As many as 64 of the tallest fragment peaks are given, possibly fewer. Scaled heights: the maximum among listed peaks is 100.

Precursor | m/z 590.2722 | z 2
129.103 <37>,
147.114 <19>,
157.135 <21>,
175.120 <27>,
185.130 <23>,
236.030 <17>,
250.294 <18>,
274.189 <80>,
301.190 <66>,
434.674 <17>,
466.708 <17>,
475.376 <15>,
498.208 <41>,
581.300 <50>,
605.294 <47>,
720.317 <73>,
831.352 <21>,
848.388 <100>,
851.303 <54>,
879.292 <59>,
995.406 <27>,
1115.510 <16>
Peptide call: LAM(ox)QDSEDVR (99%)
Modifications: oxidation on M3; Theoretical neutral mass: 1178.5238 Da; Precursor error: +5.2 ppm; Explained intensity: 54%; Protein: Aspartokinase (DEACI_0976, A0A8S0X0D5); Protein positions: 278-287
Explained peaks: 157.14 a2 | 175.12 y1 | 185.13 b2 | 274.19 y2 | 498.21 y8^2 | 605.29 y5 | 720.32 y6 | 831.35 y7-NH3 | 848.39 y7 | 995.41 y8

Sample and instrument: Organism of origin: Acididesulfobacillus acetoxydans. The sample: strain: DSM 29876; material: cells; medium: anoxic basal medium with glycerol and yeast extract; time: mid-exponential phase; treatment: sulfate as electron acceptor (20 mM sulfate). Digestion of the proteins employed trypsin. Data were collected with HCD fragmentation on Orbitrap Exploris 480.